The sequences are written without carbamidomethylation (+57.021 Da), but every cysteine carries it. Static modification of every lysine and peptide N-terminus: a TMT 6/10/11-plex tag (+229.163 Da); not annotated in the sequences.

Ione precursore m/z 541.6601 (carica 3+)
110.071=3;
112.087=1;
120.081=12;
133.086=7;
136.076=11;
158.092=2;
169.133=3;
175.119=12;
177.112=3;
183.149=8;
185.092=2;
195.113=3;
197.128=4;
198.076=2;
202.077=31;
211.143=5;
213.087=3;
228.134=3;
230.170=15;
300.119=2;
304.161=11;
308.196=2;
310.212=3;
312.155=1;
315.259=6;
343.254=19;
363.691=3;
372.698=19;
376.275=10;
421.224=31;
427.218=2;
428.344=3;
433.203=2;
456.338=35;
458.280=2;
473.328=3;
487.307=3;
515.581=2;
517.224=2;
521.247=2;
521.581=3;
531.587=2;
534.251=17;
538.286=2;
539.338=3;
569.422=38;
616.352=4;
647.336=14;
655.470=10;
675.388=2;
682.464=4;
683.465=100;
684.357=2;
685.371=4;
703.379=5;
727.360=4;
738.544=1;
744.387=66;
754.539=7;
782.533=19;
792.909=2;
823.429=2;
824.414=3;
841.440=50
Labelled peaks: 175.119 y1; 304.161 y2; 433.203 y3; 534.251 y4; 647.336 y5; 744.387 y6; 372.698 y6^2; 841.440 y7; 421.224 y7^2; 343.254 b1; 456.338 b2; 569.422 b3; 683.465 b4; 782.533 b5; 158.092 y1-NH3; 517.224 y4-NH3; 727.360 y6-NH3; 363.691 y6-H2O^2; 823.429 y7-H2O; 824.414 y7-NH3; 315.259 a1; 428.344 a2; 655.470 a4; 754.539 a5; 169.133 internal VP-CO; 183.149 internal PL-CO; 195.113 internal PP; 197.128 internal VP; 211.143 internal PL; 228.134 internal LN; 308.196 internal PPL; 538.286 internal PPLTE; 112.087 imm(R-NH3); 230.170 cleaved tag
Proposed peptides:
- IILNVPPLTEER - almost certain
Modifications: only the fixed ones | Calculated mass: 1621.9606 Da | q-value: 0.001 | Specificity: one end was not made by the enzyme

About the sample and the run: The biological source of the sample is Chryseobacterium sp. P567. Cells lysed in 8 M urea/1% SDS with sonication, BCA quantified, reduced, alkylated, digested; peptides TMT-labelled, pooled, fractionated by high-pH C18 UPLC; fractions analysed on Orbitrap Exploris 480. Recorded for this sample: strain: WX1; material: cells; time: 24 h; medium: doxycycline degradation medium. Peptides were generated by digestion with trypsin. MS2 spectra: HCD, acquired on Orbitrap Exploris 480.